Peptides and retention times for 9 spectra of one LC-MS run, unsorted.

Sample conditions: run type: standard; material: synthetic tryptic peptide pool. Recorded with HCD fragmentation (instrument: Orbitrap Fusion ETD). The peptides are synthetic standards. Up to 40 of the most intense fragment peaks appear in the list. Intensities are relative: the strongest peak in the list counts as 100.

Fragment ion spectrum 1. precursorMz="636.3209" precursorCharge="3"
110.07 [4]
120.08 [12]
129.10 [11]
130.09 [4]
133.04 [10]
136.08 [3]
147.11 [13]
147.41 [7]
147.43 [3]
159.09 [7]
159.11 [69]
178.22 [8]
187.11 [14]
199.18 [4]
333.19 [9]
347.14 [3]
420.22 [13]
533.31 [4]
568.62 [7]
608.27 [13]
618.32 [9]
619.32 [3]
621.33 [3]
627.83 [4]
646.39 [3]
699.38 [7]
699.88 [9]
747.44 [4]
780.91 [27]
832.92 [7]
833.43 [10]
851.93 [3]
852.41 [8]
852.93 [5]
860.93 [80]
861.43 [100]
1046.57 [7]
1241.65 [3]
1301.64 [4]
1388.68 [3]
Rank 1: SVC[Carbamidomethyl]YRPPGNETLLSWK (prob. 0.99)
Peak identities:
110.07 [4] <n/a>
120.08 [12] <n/a>
129.10 [11] <y1-H2O>
130.09 [4] <y1-NH3>
133.04 [10] <imm. C(cam)>
136.08 [3] <imm. Y>
147.11 [13] <y1>
147.41 [7] <n/a>
147.43 [3] <n/a>
159.09 [7] <imm. W>
159.11 [69] <a2>
178.22 [8] <n/a>
187.11 [14] <b2>
199.18 [4] <n/a>
333.19 [9] <y2>
347.14 [3] <b3>
420.22 [13] <y3>
533.31 [4] <y4>
568.62 [7] <n/a>
608.27 [13] <n/a>
618.32 [9] <n/a>
619.32 [3] <n/a>
621.33 [3] <y11²⁺>
627.83 [4] <n/a>
646.39 [3] <y5>
699.38 [7] <y12²⁺>
699.88 [9] <y12²⁺ iso1>
747.44 [4] <y6>
780.91 [27] <y13²⁺>
832.92 [7] <n/a>
833.43 [10] <n/a>
851.93 [3] <y14-H2O²⁺>
852.41 [8] <y14-NH3²⁺>
852.93 [5] <y14-NH3²⁺ iso1>
860.93 [80] <y14²⁺>
861.43 [100] <y14²⁺ iso1>
1046.57 [7] <n/a>
1241.65 [3] <y11>
1301.64 [4] <n/a>
1388.68 [3] <n/a>
RT: 37.2 min

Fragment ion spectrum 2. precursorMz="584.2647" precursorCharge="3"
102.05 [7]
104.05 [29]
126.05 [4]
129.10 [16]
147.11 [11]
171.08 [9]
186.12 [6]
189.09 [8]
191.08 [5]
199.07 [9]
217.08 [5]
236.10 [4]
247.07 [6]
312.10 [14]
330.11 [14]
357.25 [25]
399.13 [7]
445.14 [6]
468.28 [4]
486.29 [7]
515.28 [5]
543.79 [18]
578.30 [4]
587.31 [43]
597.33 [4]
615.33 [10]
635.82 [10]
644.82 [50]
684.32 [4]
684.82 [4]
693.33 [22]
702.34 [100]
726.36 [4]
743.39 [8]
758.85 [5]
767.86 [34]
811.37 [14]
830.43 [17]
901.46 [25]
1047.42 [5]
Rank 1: ESMDDSGKASQEEPLK (prob. 0.99)
Peak identities:
102.05 [7] <a1>
104.05 [29] <imm. M>
126.05 [4] <n/a>
129.10 [16] <y1-H2O>
147.11 [11] <y1>
171.08 [9] <n/a>
186.12 [6] <internal GK>
189.09 [8] <a2>
191.08 [5] <n/a>
199.07 [9] <b2-H2O>
217.08 [5] <b2>
236.10 [4] <n/a>
247.07 [6] <internal MD>
312.10 [14] <n/a>
330.11 [14] <b3-H2O>
357.25 [25] <y3>
399.13 [7] <n/a>
445.14 [6] <b4-H2O>
468.28 [4] <y4-H2O>
486.29 [7] <y4>
515.28 [5] <y9²⁺>
543.79 [18] <y10²⁺>
578.30 [4] <y11-H2O²⁺>
587.31 [43] <y11²⁺>
597.33 [4] <y5-H2O>
615.33 [10] <y5>
635.82 [10] <y12-H2O²⁺>
644.82 [50] <y12²⁺>
684.32 [4] <n/a>
684.82 [4] <n/a>
693.33 [22] <y13-H2O²⁺>
702.34 [100] <y13²⁺>
726.36 [4] <y6-NH3>
743.39 [8] <y6>
758.85 [5] <y14-H2O²⁺>
767.86 [34] <y14²⁺>
811.37 [14] <y15²⁺>
830.43 [17] <y7>
901.46 [25] <y8>
1047.42 [5] <n/a>
RT: 18.6 min

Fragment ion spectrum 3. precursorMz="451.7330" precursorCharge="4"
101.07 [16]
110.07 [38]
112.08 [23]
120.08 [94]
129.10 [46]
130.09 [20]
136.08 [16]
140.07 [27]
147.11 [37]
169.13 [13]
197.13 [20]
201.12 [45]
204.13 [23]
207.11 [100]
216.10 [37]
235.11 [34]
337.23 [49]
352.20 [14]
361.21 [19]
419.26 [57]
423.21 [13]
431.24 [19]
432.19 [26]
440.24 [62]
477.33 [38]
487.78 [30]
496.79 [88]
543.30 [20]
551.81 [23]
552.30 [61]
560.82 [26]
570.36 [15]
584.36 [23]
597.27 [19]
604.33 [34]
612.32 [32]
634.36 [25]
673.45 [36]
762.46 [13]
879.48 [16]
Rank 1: SFTNFSQLSAHAKTHK (prob. 0.99)
Peak identities:
101.07 [16] <imm. Q>
110.07 [38] <imm. H>
112.08 [23] <n/a>
120.08 [94] <imm. F>
129.10 [46] <y1-H2O>
130.09 [20] <y1-NH3>
136.08 [16] <n/a>
140.07 [27] <n/a>
147.11 [37] <y1>
169.13 [13] <n/a>
197.13 [20] <n/a>
201.12 [45] <internal LS>
204.13 [23] <n/a>
207.11 [100] <a2>
216.10 [37] <internal TN>
235.11 [34] <b2>
337.23 [49] <n/a>
352.20 [14] <y6-H2O²⁺>
361.21 [19] <y6²⁺>
419.26 [57] <n/a>
423.21 [13] <n/a>
431.24 [19] <y8-H2O²⁺>
432.19 [26] <b4-H2O>
440.24 [62] <y8²⁺>
477.33 [38] <n/a>
487.78 [30] <y9-H2O²⁺>
496.79 [88] <y9²⁺>
543.30 [20] <n/a>
551.81 [23] <y10-H2O²⁺>
552.30 [61] <y10-NH3²⁺>
560.82 [26] <y10²⁺>
570.36 [15] <n/a>
584.36 [23] <y5>
597.27 [19] <b5>
604.33 [34] <y11²⁺>
612.32 [32] <n/a>
634.36 [25] <n/a>
673.45 [36] <n/a>
762.46 [13] <n/a>
879.48 [16] <y8>
RT: 24.2 min

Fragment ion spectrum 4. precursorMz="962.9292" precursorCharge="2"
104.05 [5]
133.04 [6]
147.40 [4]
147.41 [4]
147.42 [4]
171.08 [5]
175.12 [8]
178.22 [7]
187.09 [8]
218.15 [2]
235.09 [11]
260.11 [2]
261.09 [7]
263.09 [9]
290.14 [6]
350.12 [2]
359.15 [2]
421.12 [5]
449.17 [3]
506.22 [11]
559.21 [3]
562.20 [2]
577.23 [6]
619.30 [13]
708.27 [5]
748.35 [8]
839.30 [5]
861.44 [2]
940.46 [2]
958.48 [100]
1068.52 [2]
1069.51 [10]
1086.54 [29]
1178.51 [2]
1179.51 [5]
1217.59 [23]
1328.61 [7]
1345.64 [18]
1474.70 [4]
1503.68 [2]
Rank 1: MMSTEQMQPLELSEDR (prob. 0.99)
Peak identities:
104.05 [5] <imm. M>
133.04 [6] <n/a>
147.40 [4] <n/a>
147.41 [4] <n/a>
147.42 [4] <n/a>
171.08 [5] <n/a>
175.12 [8] <y1>
178.22 [7] <n/a>
187.09 [8] <n/a>
218.15 [2] <n/a>
235.09 [11] <a2>
260.11 [2] <internal QM>
261.09 [7] <n/a>
263.09 [9] <b2>
290.14 [6] <y2>
350.12 [2] <b3>
359.15 [2] <internal TEQ>
421.12 [5] <n/a>
449.17 [3] <internal MSTE>
506.22 [11] <y4>
559.21 [3] <n/a>
562.20 [2] <b5-H2O>
577.23 [6] <n/a>
619.30 [13] <y5>
708.27 [5] <b6>
748.35 [8] <y6>
839.30 [5] <b7>
861.44 [2] <y7>
940.46 [2] <y8-H2O>
958.48 [100] <y8>
1068.52 [2] <y9-H2O>
1069.51 [10] <y9-NH3>
1086.54 [29] <y9>
1178.51 [2] <n/a>
1179.51 [5] <n/a>
1217.59 [23] <y10>
1328.61 [7] <y11-NH3>
1345.64 [18] <y11>
1474.70 [4] <y12>
1503.68 [2] <n/a>
RT: 37.5 min

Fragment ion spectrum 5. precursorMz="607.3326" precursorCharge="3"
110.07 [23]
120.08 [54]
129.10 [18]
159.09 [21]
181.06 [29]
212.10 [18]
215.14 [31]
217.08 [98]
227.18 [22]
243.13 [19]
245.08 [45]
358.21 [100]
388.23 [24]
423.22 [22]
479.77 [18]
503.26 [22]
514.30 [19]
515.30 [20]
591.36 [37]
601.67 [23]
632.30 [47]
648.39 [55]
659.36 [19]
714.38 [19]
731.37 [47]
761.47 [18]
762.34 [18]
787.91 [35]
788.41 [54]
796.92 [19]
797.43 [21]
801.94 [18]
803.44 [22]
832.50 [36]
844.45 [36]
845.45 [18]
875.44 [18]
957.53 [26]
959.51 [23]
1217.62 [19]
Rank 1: QVAQLHWILVEDAAAR (prob. 0.99)
Peak identities:
110.07 [23] <imm. H>
120.08 [54] <n/a>
129.10 [18] <n/a>
159.09 [21] <imm. W>
181.06 [29] <n/a>
212.10 [18] <n/a>
215.14 [31] <n/a>
217.08 [98] <internal ED-CO>
227.18 [22] <internal IL>
243.13 [19] <y5-H2O²⁺>
245.08 [45] <internal ED>
358.21 [100] <n/a>
388.23 [24] <y4>
423.22 [22] <b7-H2O²⁺>
479.77 [18] <b8-H2O²⁺>
503.26 [22] <y5>
514.30 [19] <n/a>
515.30 [20] <n/a>
591.36 [37] <n/a>
601.67 [23] <precursor-NH3³⁺>
632.30 [47] <y6>
648.39 [55] <n/a>
659.36 [19] <b11²⁺>
714.38 [19] <n/a>
731.37 [47] <y7>
761.47 [18] <n/a>
762.34 [18] <n/a>
787.91 [35] <b14²⁺>
788.41 [54] <y14-NH3²⁺>
796.92 [19] <y14²⁺>
797.43 [21] <y14²⁺ iso1>
801.94 [18] <n/a>
803.44 [22] <n/a>
832.50 [36] <n/a>
844.45 [36] <y8>
845.45 [18] <b7-H2O>
875.44 [18] <n/a>
957.53 [26] <y9>
959.51 [23] <b8-NH3>
1217.62 [19] <n/a>
RT: 42.7 min

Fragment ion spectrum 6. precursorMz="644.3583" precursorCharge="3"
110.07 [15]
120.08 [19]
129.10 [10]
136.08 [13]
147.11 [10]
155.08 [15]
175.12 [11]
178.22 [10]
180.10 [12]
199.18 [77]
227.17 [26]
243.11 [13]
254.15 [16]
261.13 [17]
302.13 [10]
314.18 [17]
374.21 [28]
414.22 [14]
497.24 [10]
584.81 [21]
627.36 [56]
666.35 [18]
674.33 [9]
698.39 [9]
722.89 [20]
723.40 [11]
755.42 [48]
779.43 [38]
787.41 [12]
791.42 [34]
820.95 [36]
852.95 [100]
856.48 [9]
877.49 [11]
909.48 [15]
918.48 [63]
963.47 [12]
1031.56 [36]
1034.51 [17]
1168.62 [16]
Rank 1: IIM[Oxidation]ILYHLYGAPIQNR (prob. 0.99)
Peak identities:
110.07 [15] <imm. H>
120.08 [19] <n/a>
129.10 [10] <n/a>
136.08 [13] <imm. Y>
147.11 [10] <n/a>
155.08 [15] <n/a>
175.12 [11] <y1>
178.22 [10] <n/a>
180.10 [12] <n/a>
199.18 [77] <a2>
227.17 [26] <b2>
243.11 [13] <internal QN>
254.15 [16] <n/a>
261.13 [17] <internal IM[Oxidation]>
302.13 [10] <n/a>
314.18 [17] <y5²⁺>
374.21 [28] <b3>
414.22 [14] <internal LYH>
497.24 [10] <n/a>
584.81 [21] <y10²⁺>
627.36 [56] <y5>
666.35 [18] <y11²⁺>
674.33 [9] <n/a>
698.39 [9] <y6>
722.89 [20] <y12²⁺>
723.40 [11] <y12²⁺ iso1>
755.42 [48] <y7>
779.43 [38] <y13²⁺>
787.41 [12] <n/a>
791.42 [34] <n/a>
820.95 [36] <y14-CH4SO²⁺>
852.95 [100] <y14²⁺>
856.48 [9] <n/a>
877.49 [11] <y15-CH4SO²⁺>
909.48 [15] <y15²⁺>
918.48 [63] <y8>
963.47 [12] <n/a>
1031.56 [36] <y9>
1034.51 [17] <n/a>
1168.62 [16] <y10>
RT: 44.9 min

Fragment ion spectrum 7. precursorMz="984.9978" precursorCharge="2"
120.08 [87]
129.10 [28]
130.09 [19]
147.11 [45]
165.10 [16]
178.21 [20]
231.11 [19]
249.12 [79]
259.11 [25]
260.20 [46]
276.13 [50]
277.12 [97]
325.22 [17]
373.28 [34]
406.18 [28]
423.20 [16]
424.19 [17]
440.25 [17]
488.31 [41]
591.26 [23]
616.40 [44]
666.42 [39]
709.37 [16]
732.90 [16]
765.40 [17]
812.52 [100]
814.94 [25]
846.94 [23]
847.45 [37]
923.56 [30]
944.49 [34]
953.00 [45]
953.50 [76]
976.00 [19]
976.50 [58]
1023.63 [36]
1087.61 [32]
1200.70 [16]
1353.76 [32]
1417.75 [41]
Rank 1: EFFQGC[Carbamidomethyl]IM[Oxidation]QPVKDLLK (prob. 0.99)
Peak identities:
120.08 [87] <imm. F>
129.10 [28] <y1-H2O>
130.09 [19] <y1-NH3>
147.11 [45] <y1>
165.10 [16] <n/a>
178.21 [20] <n/a>
231.11 [19] <n/a>
249.12 [79] <a2>
259.11 [25] <b2-H2O>
260.20 [46] <y2>
276.13 [50] <internal FQ>
277.12 [97] <b2>
325.22 [17] <internal PVK>
373.28 [34] <y3>
406.18 [28] <b3-H2O>
423.20 [16] <internal FFQ>
424.19 [17] <b3>
440.25 [17] <internal PVKD>
488.31 [41] <y4>
591.26 [23] <b5-H2O>
616.40 [44] <y5>
666.42 [39] <internal PVKDLL>
709.37 [16] <y12²⁺>
732.90 [16] <n/a>
765.40 [17] <n/a>
812.52 [100] <y7>
814.94 [25] <y14-CH4SO²⁺>
846.94 [23] <y14²⁺>
847.45 [37] <y14²⁺ iso1>
923.56 [30] <y8-NH3>
944.49 [34] <n/a>
953.00 [45] <precursor-CH4SO²⁺>
953.50 [76] <precursor-CH4SO²⁺ iso1>
976.00 [19] <precursor-H2O²⁺>
976.50 [58] <n/a>
1023.63 [36] <y9-CH4SO>
1087.61 [32] <y9>
1200.70 [16] <y10>
1353.76 [32] <y12-CH4SO>
1417.75 [41] <y12>
RT: 42.2 min

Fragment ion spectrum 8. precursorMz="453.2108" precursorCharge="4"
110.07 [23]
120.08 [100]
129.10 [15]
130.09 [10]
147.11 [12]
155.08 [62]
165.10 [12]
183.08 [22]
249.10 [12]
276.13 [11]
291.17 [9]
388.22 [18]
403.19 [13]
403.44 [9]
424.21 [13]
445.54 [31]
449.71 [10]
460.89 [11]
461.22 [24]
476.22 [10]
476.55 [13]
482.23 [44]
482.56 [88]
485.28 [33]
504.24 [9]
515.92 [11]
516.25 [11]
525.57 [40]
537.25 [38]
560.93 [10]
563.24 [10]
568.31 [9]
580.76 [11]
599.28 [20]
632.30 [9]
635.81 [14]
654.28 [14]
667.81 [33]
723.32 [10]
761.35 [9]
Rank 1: EAFQHEVAHEM[Oxidation]PPGSK (prob. 0.99)
Peak identities:
110.07 [23] <imm. H>
120.08 [100] <imm. F>
129.10 [15] <y1-H2O>
130.09 [10] <y1-NH3>
147.11 [12] <y1>
155.08 [62] <internal PG>
165.10 [12] <n/a>
183.08 [22] <b2-H2O>
249.10 [12] <n/a>
276.13 [11] <internal FQ>
291.17 [9] <y3>
388.22 [18] <y4>
403.19 [13] <y14⁴⁺>
403.44 [9] <y14⁴⁺ iso1>
424.21 [13] <n/a>
445.54 [31] <y12³⁺>
449.71 [10] <y8²⁺>
460.89 [11] <n/a>
461.22 [24] <n/a>
476.22 [10] <n/a>
476.55 [13] <n/a>
482.23 [44] <n/a>
482.56 [88] <n/a>
485.28 [33] <n/a>
504.24 [9] <n/a>
515.92 [11] <n/a>
516.25 [11] <n/a>
525.57 [40] <n/a>
537.25 [38] <y14³⁺>
560.93 [10] <y15³⁺>
563.24 [10] <n/a>
568.31 [9] <y6-CH4SO>
580.76 [11] <b10-H2O²⁺>
599.28 [20] <y11²⁺>
632.30 [9] <y6>
635.81 [14] <y12-CH4SO²⁺>
654.28 [14] <b11-H2O²⁺>
667.81 [33] <y12²⁺>
723.32 [10] <y13-NH3²⁺>
761.35 [9] <y7>
RT: 17.4 min

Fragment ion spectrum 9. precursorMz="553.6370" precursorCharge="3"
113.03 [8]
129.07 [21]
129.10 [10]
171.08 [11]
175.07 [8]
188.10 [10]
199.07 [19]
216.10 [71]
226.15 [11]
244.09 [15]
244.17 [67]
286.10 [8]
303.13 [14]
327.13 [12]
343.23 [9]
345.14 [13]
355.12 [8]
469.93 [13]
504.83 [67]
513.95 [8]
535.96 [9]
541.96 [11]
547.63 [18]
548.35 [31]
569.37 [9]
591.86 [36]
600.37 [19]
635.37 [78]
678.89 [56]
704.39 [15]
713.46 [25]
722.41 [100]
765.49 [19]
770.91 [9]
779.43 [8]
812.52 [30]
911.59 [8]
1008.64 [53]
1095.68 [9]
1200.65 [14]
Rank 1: TNSSSSSPVVLKEVPK (prob. 0.99)
Peak identities:
113.03 [8] <n/a>
129.07 [21] <n/a>
129.10 [10] <y1-H2O>
171.08 [11] <n/a>
175.07 [8] <internal SS>
188.10 [10] <a2>
199.07 [19] <b2-NH3>
216.10 [71] <b2>
226.15 [11] <y2-H2O>
244.09 [15] <n/a>
244.17 [67] <y2>
286.10 [8] <b3-NH3>
303.13 [14] <b3>
327.13 [12] <n/a>
343.23 [9] <y3>
345.14 [13] <n/a>
355.12 [8] <n/a>
469.93 [13] <n/a>
504.83 [67] <y9²⁺>
513.95 [8] <n/a>
535.96 [9] <n/a>
541.96 [11] <n/a>
547.63 [18] <precursor-H2O³⁺>
548.35 [31] <y10²⁺>
569.37 [9] <n/a>
591.86 [36] <y11²⁺>
600.37 [19] <y5>
635.37 [78] <y12²⁺>
678.89 [56] <y13²⁺>
704.39 [15] <n/a>
713.46 [25] <y6>
722.41 [100] <y14²⁺>
765.49 [19] <n/a>
770.91 [9] <y15-NH3²⁺>
779.43 [8] <y15²⁺>
812.52 [30] <y7>
911.59 [8] <y8>
1008.64 [53] <y9>
1095.68 [9] <y10>
1200.65 [14] <n/a>
RT: 26.4 min